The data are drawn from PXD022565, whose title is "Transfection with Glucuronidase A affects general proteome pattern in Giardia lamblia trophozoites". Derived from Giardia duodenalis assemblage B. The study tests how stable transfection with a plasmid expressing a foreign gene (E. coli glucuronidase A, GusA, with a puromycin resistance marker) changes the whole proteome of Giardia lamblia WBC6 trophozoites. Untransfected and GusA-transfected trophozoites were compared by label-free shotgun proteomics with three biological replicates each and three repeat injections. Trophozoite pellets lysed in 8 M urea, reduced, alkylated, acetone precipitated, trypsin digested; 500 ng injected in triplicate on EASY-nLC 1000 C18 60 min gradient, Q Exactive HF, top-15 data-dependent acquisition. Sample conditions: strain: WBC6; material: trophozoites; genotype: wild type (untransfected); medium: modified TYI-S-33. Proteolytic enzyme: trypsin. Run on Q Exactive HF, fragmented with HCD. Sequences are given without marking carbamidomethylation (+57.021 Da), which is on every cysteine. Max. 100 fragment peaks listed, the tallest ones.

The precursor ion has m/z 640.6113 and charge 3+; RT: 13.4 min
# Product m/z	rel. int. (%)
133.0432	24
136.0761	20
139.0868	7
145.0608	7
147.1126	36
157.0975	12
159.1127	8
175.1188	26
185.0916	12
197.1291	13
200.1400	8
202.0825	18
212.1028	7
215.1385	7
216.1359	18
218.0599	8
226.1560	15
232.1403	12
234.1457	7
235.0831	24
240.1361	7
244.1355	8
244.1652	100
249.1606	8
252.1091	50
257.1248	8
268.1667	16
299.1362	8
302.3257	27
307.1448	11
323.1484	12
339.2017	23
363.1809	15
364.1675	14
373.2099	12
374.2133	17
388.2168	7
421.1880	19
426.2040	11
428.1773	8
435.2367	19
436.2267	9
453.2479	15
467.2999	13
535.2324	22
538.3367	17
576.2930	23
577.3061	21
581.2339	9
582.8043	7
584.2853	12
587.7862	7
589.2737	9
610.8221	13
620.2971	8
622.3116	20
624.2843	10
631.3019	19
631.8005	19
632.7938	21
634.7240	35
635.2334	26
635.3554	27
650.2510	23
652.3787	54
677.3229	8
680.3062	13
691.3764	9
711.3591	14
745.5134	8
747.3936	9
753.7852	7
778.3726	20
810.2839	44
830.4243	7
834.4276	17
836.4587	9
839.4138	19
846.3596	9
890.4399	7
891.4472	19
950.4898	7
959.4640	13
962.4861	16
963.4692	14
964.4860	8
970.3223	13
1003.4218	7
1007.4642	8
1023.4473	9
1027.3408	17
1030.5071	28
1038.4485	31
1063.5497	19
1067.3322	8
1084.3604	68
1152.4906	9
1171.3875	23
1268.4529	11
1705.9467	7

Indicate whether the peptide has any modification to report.
No, none to report.

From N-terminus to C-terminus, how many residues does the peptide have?
Peptide length = 19 residues.

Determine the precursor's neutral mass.
Take the m/z, subtract 1.00728, multiply what remains by 3, and you get 1918.812 Da.

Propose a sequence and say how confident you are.
KAPVAANPSGGCCDNGGCK
Estimated probability: 99%
Runners-up: none

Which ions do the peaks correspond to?
147.1126 [y1] | 307.1448 [y2] | 364.1675 [y3] | 421.1880 [y4] | 535.2324 [y5] | 650.2510 [y6] | 810.2839 [y7] | 970.3223 [y8] | 1027.3408 [y9] | 1084.3604 [y10] | 1171.3875 [y11] | 1268.4529 [y12] | 634.7240 [y12^2] | 200.1400 [b2] | 467.2999 [b5] | 538.3367 [b6] | 652.3787 [b7] | 836.4587 [b9] | 950.4898 [b11] | 1067.3322 [y10-17] | 753.7852 [y15-18^2] | 635.3554 [b7-17] | 202.0825 [internal SGG] | 257.1248 [internal AAN] | 268.1667 [internal APV] | 299.1362 [internal NPS] | 339.2017 [internal APVA] | 453.2479 [internal PVAAN] | 133.0432 [Imm-C(cam)]

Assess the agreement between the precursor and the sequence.
Calculation gives m/z 640.6101, hence an error of +1.9 ppm.